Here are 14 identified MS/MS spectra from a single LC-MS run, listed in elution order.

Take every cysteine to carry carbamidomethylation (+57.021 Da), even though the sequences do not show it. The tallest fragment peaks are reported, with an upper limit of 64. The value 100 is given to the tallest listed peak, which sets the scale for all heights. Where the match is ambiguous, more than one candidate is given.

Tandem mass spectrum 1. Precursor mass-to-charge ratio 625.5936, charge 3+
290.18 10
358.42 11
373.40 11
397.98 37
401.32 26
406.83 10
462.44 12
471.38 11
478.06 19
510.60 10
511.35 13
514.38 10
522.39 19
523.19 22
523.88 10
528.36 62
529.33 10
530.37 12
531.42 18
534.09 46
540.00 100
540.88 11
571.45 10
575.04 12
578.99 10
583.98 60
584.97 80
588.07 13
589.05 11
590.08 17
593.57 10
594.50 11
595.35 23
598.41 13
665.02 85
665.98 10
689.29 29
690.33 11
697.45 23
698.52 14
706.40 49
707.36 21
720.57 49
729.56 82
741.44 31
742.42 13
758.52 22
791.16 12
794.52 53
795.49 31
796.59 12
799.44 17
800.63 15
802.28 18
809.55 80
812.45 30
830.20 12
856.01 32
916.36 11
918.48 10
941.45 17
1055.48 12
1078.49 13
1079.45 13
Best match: QECECLNEADDHNLK
Match confidence: confident, 99%
Calculated monoisotopic mass: 1873.7571 Da
Explained intensity: 45%
Bonds covered: 9 of 14
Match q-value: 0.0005
Precursor neutral mass: 1873.759 Da
Fragment matches: y4 at 511.35; y6 at 741.44; y7 at 812.45; y7^2 at 406.83; y8 at 941.45; y8^2 at 471.38; y9 at 1055.48; y9^2 at 528.36; y10^2 at 584.97; y11^2 at 665.02; y12^2 at 729.56; y13^2 at 809.55; y13^3 at 540.00; b5-H2O at 689.29; b6-H2O at 802.28; b14-H2O^2 at 856.01; b5-H2O 13C at 690.33; y6 13C at 742.42

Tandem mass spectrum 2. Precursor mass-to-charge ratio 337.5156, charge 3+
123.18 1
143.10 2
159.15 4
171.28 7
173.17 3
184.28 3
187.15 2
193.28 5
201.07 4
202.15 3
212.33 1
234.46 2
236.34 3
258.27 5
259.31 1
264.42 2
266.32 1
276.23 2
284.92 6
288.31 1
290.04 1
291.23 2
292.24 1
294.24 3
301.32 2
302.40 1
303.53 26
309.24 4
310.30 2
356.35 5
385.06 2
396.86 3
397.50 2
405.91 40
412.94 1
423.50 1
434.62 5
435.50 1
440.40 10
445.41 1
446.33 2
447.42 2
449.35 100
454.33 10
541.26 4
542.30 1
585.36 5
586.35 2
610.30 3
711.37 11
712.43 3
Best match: ISVTYHYK
Match confidence: confident, 99%
Calculated monoisotopic mass: 1009.5233 Da
Explained intensity: 56%
Bonds covered: 4 of 7
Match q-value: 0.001
Precursor neutral mass: 1009.525 Da
Fragment matches: y4 at 610.30; y5 at 711.37; y5^2 at 356.35; y6^2 at 405.91; y7^2 at 449.35; y7-H2O^2 at 440.40; a2 at 173.17; y5 13C at 712.43

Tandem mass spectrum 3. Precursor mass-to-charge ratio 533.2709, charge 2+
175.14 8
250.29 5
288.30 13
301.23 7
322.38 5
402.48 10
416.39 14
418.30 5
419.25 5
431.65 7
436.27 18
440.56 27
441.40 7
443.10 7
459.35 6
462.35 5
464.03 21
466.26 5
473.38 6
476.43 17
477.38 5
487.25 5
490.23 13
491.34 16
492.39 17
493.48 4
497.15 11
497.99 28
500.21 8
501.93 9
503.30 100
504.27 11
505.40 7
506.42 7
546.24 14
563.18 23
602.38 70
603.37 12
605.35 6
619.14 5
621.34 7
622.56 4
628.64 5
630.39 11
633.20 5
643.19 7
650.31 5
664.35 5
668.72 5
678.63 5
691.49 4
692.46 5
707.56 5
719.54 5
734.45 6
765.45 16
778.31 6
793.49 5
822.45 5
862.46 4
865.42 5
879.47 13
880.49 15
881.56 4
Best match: GENYVSQIR
Match confidence: confident, 99%
Calculated monoisotopic mass: 1064.5251 Da
Explained intensity: 48%
Bonds covered: 7 of 8
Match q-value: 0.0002
Precursor neutral mass: 1064.527 Da
Fragment matches: y1 at 175.14; y2 at 288.30; y3 at 416.39; y4 at 503.30; y5 at 602.38; y6 at 765.45; y7 at 879.47; y7^2 at 440.56; b3 at 301.23; b5 at 563.18; b6 at 650.31; b7 at 778.31; y7-NH3 at 862.46; b5-NH3 at 546.24; b6-NH3 at 633.20; y4 13C at 504.27; y5 13C at 603.37

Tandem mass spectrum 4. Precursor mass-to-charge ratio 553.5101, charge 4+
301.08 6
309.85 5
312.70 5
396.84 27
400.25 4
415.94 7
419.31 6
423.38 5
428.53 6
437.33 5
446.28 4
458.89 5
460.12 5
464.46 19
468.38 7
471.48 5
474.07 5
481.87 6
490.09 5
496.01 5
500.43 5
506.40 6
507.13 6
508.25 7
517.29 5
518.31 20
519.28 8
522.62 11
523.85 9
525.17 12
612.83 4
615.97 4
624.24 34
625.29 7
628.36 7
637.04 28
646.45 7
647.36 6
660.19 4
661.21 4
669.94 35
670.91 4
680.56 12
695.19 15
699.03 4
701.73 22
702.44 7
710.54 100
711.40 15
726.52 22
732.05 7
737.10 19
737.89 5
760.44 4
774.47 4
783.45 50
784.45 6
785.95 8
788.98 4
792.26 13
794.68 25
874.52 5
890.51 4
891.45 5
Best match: QRDFVNINREFPACCER
Match confidence: confident, 99%
Calculated monoisotopic mass: 2210.0109 Da
Explained intensity: 49%
Bonds covered: 8 of 16
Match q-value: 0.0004
Precursor neutral mass: 2210.011 Da
Fragment matches: y4 at 624.24; y5 at 695.19; y6 at 792.26; y6^2 at 396.84; y9^2 at 612.83; y10^2 at 669.94; y11^2 at 726.52; y12^2 at 783.45; y12^3 at 522.62; b3 at 400.25; b5 at 646.45; b6 at 760.44; b11^2 at 710.54; b13^2 at 794.68; y4 13C at 625.29

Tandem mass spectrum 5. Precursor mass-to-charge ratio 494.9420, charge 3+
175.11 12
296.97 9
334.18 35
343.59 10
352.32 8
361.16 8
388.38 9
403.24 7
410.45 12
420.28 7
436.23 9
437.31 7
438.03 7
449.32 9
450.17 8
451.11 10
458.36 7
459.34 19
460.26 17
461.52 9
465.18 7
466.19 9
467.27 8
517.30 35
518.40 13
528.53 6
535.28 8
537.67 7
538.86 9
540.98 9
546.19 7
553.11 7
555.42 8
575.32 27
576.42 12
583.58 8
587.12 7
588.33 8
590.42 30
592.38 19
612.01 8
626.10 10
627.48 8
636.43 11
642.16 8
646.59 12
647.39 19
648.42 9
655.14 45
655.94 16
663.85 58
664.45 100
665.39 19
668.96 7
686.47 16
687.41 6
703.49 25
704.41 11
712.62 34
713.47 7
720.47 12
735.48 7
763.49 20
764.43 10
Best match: RFVNFVQGFGRR
Match confidence: confident, 99%
Calculated monoisotopic mass: 1481.8004 Da
Explained intensity: 54%
Bonds covered: 10 of 11
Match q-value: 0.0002
Precursor neutral mass: 1481.804 Da
Fragment matches: y1 at 175.11; y3 at 388.38; y4 at 535.28; y5 at 592.38; y6 at 720.47; y7^2 at 410.45; y9^2 at 540.98; y10^2 at 590.42; y11^2 at 663.85; b3 at 403.24; b4 at 517.30; b5 at 664.45; b6 at 763.49; b11^2 at 655.14; y5-NH3 at 575.32; b5-NH3 at 647.39; a5 at 636.43; y9^3 or y6^2 at 361.16; b4 13C at 518.40; y5-NH3 13C at 576.42; b5-NH3 13C at 648.42; b5 13C at 665.39; b6 13C at 764.43

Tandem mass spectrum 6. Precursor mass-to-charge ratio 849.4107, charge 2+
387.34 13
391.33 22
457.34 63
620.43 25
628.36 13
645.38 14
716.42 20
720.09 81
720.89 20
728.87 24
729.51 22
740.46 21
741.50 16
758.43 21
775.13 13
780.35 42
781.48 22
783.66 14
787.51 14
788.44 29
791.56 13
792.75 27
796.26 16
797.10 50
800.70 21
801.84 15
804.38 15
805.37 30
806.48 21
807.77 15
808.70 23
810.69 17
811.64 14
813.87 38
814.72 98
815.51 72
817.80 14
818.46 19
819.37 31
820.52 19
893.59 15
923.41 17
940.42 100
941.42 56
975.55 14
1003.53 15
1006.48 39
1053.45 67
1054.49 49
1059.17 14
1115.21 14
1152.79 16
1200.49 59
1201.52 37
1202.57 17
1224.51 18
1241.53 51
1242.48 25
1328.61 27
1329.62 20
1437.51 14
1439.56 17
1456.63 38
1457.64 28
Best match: LQQQFLCCYPVNK
Match confidence: confident, 99%
Calculated monoisotopic mass: 1696.8065 Da
Explained intensity: 46%
Bonds covered: 9 of 12
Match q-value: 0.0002
Precursor neutral mass: 1696.807 Da
Fragment matches: y4 at 457.34; y5 at 620.43; y6 at 780.35; y7 at 940.42; y8 at 1053.45; y9 at 1200.49; y10 at 1328.61; y11 at 1456.63; y11^2 at 728.87; b5 at 645.38; b6 at 758.43; b9 at 1241.53; b11 at 1437.51; y7-NH3 at 923.41; b5-NH3 at 628.36; b6-H2O at 740.46; b9-NH3 at 1224.51; y6 13C at 781.48; y7 13C at 941.42; y8 13C at 1054.49; y9 13C at 1201.52; b9 13C at 1242.48; y10 13C at 1329.62; y11 13C at 1457.64

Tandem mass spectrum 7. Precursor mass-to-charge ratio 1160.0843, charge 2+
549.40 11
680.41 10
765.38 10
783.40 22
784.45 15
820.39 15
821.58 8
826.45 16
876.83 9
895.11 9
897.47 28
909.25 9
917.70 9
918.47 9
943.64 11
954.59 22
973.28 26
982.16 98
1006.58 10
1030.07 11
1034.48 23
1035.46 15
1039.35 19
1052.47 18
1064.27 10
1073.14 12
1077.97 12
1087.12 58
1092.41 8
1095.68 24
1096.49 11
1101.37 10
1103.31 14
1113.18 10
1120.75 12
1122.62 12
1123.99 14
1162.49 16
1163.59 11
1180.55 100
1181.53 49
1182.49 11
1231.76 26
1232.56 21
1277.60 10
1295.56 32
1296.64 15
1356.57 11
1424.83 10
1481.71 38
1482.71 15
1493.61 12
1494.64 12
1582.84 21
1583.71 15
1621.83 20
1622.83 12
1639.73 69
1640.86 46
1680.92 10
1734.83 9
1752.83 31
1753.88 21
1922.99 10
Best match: ELNPILGTGEDPEKWNELHK
Match confidence: confident, 99%
Calculated monoisotopic mass: 2318.1543 Da
Explained intensity: 62%
Bonds covered: 13 of 19
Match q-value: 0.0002
Precursor neutral mass: 2318.154 Da
Fragment matches: y6 at 826.45; y7 at 954.59; y9 at 1180.55; y10 at 1295.56; y12 at 1481.71; y13 at 1582.84; y14 at 1639.73; y15 at 1752.83; y15^2 at 876.83; y17^2 at 982.16; y19^2 at 1095.68; b6 at 680.41; b14 at 1493.61; b16^2 at 897.47; b17 at 1922.99; b19^2 at 1087.12; y10-H2O at 1277.60; y15-H2O at 1734.83; b10-H2O at 1006.58; b11-NH3 at 1122.62; b8-H2O or y14^2 at 820.39; y9 13C at 1181.53; y10 13C at 1296.64; y12 13C at 1482.71; b14 13C at 1494.64; y13 13C at 1583.71; y14 13C at 1640.86; y15 13C at 1753.88

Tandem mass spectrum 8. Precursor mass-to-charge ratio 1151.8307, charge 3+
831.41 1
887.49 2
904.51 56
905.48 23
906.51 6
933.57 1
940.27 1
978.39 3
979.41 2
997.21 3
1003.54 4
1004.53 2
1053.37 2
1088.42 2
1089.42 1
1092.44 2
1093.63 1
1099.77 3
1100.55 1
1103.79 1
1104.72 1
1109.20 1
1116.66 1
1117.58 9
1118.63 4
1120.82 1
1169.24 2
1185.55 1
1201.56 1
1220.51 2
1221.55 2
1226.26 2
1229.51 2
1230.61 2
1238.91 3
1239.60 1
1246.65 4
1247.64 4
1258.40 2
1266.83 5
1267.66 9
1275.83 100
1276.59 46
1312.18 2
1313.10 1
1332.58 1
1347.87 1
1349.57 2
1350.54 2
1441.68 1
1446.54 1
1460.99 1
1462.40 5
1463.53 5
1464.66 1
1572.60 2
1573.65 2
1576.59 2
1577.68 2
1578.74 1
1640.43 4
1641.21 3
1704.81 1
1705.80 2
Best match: IGCGEDQAFNQELNQCDDIENVPNCSSAIR
Match confidence: fairly confident, 90%
Calculated monoisotopic mass: 3452.4667 Da
Explained intensity: 61%
Bonds covered: 7 of 29
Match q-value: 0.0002
Precursor neutral mass: 3452.470 Da
Fragment matches: y8 at 904.51; y9 at 1003.54; y10 at 1117.58; y11 at 1246.65; y21^2 at 1238.91; b9 at 978.39; b14 at 1576.59; b21^2 at 1226.26; b22^2 at 1275.83; b29^2 at 1640.43; y8 13C at 905.48; b9 13C at 979.41; y9 13C at 1004.53; y10 13C at 1118.63; y11 13C at 1247.64; b14 13C at 1577.68

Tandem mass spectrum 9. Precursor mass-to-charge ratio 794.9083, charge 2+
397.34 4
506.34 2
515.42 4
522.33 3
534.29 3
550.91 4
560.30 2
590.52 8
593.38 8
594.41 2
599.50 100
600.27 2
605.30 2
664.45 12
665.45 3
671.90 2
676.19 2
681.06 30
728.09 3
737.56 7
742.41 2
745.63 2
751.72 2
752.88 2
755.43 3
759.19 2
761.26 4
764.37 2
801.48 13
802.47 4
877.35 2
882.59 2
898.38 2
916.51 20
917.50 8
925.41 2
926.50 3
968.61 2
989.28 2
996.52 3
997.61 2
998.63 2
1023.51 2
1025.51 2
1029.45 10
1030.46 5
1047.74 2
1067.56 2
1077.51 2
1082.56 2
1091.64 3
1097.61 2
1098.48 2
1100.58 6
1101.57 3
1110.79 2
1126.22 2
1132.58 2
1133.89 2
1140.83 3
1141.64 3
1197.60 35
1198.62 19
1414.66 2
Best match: DLYPALDHAASFIR
Match confidence: confident, 99%
Calculated monoisotopic mass: 1587.8045 Da
Explained intensity: 78%
Bonds covered: 11 of 13
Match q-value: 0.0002
Precursor neutral mass: 1587.802 Da
Fragment matches: y4 at 522.33; y5 at 593.38; y6 at 664.45; y7 at 801.48; y8 at 916.51; y9 at 1029.45; y9^2 at 515.42; y10 at 1100.58; y10^2 at 550.91; y11 at 1197.60; y11^2 at 599.50; y12^2 at 681.06; y13^2 at 737.56; b5 at 560.30; b8 at 925.41; b9 at 996.52; b10 at 1067.56; b13 at 1414.66; y10-H2O at 1082.56; y5 13C at 594.41; y6 13C at 665.45; y7 13C at 802.47; y8 13C at 917.50; b9 13C at 997.61; y9 13C at 1030.46; y10 13C at 1101.57; y11 13C at 1198.62

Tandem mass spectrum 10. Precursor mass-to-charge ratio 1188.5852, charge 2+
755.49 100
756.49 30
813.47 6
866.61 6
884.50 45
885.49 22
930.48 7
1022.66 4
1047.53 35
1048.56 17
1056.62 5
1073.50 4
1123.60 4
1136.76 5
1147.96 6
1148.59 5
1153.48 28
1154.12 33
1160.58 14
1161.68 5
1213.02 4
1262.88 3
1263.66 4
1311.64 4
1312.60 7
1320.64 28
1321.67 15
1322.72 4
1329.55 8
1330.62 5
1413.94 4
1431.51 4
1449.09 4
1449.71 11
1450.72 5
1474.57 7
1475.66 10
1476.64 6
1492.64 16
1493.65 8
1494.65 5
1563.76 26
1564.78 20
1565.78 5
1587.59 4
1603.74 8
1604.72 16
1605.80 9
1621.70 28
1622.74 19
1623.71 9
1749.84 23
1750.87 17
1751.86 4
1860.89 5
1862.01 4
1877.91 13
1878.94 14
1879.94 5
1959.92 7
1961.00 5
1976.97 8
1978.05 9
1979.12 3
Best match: NVSVVQWNECLYEPQLIER
Match confidence: confident, 99%
Calculated monoisotopic mass: 2375.1580 Da
Explained intensity: 78%
Bonds covered: 10 of 18
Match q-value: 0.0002
Precursor neutral mass: 2375.156 Da
Fragment matches: y6 at 755.49; y7 at 884.50; y8 at 1047.53; y9 at 1160.58; y10 at 1320.64; y11 at 1449.71; y12 at 1563.76; y13 at 1749.84; y14 at 1877.91; y15 at 1976.97; b7 at 813.47; b9 at 1056.62; b11 at 1329.55; b12 at 1492.64; b13 at 1621.70; y14-NH3 at 1860.89; y14-H2O^2 at 930.48; b11-H2O at 1311.64; b11-NH3 at 1312.60; b12-NH3 at 1475.66; b13-H2O at 1603.74; b13-NH3 at 1604.72; y6 13C at 756.49; y7 13C at 885.49; y8 13C at 1048.56; y9 13C at 1161.68; y10 13C at 1321.67; b11 13C at 1330.62; y11 13C at 1450.72; b12-NH3 13C at 1476.64; b12 13C at 1493.65; y12 13C at 1564.78; b13-NH3 13C at 1605.80; b13 13C at 1622.74; y13 13C at 1750.87; y14-NH3 13C at 1862.01; y14 13C at 1878.94; y15 13C at 1978.05

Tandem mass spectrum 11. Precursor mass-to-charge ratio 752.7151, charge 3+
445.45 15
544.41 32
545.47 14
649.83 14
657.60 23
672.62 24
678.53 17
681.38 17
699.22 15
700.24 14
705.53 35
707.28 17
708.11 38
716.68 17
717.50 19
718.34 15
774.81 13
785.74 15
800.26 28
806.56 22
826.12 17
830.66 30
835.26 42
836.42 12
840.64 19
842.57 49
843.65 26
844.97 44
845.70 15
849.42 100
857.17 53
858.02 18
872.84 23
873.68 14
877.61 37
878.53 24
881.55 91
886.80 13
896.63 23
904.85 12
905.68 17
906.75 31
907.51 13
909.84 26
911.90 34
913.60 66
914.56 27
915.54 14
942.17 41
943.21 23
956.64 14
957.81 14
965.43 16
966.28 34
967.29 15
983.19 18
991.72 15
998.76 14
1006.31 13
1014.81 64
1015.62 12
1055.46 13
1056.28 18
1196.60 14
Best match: DIDSWEIHEAFAGQIVANLK
Match confidence: confident, 99%
Calculated monoisotopic mass: 2255.1222 Da
Explained intensity: 33%
Bonds covered: 9 of 19
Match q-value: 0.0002
Precursor neutral mass: 2255.123 Da
Fragment matches: y4 at 445.45; y5 at 544.41; y6 at 657.60; y8 at 842.57; y9 at 913.60; y18^2 at 1014.81; b10 at 1196.60; b11^2 at 672.62; b12^2 at 708.11; b15^2 at 857.17; b16^2 at 906.75; b17^2 at 942.17; b19^2 at 1055.46; y5 13C at 545.47; y8 13C at 843.65; y9 13C at 914.56

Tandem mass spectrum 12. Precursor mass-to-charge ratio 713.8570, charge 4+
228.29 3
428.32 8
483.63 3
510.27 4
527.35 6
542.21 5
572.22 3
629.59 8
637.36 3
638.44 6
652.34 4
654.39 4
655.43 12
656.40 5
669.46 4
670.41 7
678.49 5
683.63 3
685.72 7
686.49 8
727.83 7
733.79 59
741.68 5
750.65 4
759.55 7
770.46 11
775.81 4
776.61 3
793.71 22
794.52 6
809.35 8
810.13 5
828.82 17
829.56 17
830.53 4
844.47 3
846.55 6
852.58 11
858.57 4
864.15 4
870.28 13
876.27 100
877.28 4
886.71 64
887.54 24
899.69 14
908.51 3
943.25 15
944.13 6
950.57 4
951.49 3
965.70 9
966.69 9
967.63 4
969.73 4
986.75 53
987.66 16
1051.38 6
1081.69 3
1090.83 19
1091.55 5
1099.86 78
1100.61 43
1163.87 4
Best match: NLAEVQPESIDASQLDWQHFFHLK
Match confidence: confident, 99%
Calculated monoisotopic mass: 2851.3929 Da
Explained intensity: 47%
Bonds covered: 10 of 23
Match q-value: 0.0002
Precursor neutral mass: 2851.399 Da
Fragment matches: y12^2 at 793.71; y14^2 at 886.71; y15^2 at 943.25; y16^2 at 986.75; y17^2 at 1051.38; y18^2 at 1099.86; y18^3 at 733.79; y19^2 at 1163.87; y21^3 at 852.58; b2 at 228.29; b4 at 428.32; b6 at 655.43; y18-H2O^2 at 1090.83; b6-H2O at 637.36; b6-NH3 at 638.44; b9-H2O at 950.57; y13^2 or y6 at 828.82; b6 13C at 656.40

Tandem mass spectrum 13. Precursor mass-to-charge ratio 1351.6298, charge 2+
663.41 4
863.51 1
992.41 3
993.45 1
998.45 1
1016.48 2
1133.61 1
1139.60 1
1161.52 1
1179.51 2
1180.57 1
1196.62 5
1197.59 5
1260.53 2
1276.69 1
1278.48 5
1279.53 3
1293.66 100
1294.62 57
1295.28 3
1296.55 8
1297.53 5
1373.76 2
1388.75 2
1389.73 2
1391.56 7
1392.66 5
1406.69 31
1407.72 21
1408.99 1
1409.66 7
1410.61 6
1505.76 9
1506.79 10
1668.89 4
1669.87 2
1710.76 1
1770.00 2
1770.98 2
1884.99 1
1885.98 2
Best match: TAFYGDYDTYVLPGFETVTLGGCR
Match confidence: fairly confident, 90%
Calculated monoisotopic mass: 2701.2370 Da
Explained intensity: 92%
Bonds covered: 9 of 23
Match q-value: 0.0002
Precursor neutral mass: 2701.245 Da
Fragment matches: y6 at 663.41; y8 at 863.51; y9 at 992.41; y10 at 1139.60; y11 at 1196.62; y12 at 1293.66; y13 at 1406.69; y14 at 1505.76; y15 at 1668.89; b10 at 1197.59; b11 at 1296.55; b12 at 1409.66; b13 at 1506.79; b15 at 1710.76; b9-H2O at 1016.48; b11-H2O at 1278.48; b12-H2O at 1391.56; y9 13C at 993.45; b11-H2O 13C at 1279.53; y12 13C at 1294.62; b11 13C at 1297.53; b12-H2O 13C at 1392.66; y13 13C at 1407.72; b12 13C at 1410.61; y15 13C at 1669.87

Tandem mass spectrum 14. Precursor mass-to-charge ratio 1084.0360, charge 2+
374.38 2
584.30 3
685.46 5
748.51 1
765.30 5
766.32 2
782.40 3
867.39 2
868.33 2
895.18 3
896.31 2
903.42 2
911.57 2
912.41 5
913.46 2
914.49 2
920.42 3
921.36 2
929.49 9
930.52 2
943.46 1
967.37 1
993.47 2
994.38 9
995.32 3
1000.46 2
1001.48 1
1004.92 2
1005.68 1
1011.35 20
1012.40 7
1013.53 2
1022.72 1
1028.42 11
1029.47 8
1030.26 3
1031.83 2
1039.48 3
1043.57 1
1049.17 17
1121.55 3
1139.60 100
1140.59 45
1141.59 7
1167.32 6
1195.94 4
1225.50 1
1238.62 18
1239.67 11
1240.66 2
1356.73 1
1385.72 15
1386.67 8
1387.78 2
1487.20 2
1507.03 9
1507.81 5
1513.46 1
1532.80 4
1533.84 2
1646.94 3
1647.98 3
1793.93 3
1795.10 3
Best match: NCVFNFFVPIEDTPALGAR
Match confidence: confident, 99%
Calculated monoisotopic mass: 2166.0568 Da
Explained intensity: 67%
Bonds covered: 7 of 18
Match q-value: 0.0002
Precursor neutral mass: 2166.057 Da
Fragment matches: y6 at 584.30; y7 at 685.46; y11 at 1139.60; y13 at 1385.72; y14 at 1532.80; y15 at 1646.94; y16 at 1793.93; b8 at 1028.42; y11-H2O at 1121.55; b6-NH3 at 765.30; b8-NH3 at 1011.35; a8 at 1000.46; y9 or b7 at 929.49; b10 or y12 at 1238.62; b6-NH3 13C at 766.32; b8-NH3 13C at 1012.40; b8 13C at 1029.47; y11 13C at 1140.59; y13 13C at 1386.67; y14 13C at 1533.84; y15 13C at 1647.98; y16 13C at 1795.10

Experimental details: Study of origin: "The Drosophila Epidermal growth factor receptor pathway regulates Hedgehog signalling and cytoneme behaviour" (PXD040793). Source organism: Drosophila melanogaster. The study asks how the EGFR pathway regulates Hedgehog signalling and cytoneme behaviour in Drosophila epithelia, with a focus on the Hh co-receptor Ihog. To find Ihog-binding proteins, larvae expressing Ihog-RFP or RFP alone were lysed, the tagged proteins were pulled down with RFP-Trap beads, and the co-precipitated proteins were identified by LC-MS/MS. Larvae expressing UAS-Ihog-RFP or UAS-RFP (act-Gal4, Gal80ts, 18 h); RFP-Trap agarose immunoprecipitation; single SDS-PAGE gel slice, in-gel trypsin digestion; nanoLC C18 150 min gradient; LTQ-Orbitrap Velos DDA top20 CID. Experimental condition: material: whole larvae; genotype: act-Gal4, Gal80ts > UAS-Ihog-RFP; treatment: RFP-Trap pull-down of Ihog-RFP; time: 18 h transgene expression; extract: RFP-Trap immunoprecipitate. Proteolysis was carried out with trypsin. Recorded with CID fragmentation (instrument: LTQ Orbitrap Velos). MS2 resolution: low (0.5 m/z tolerance).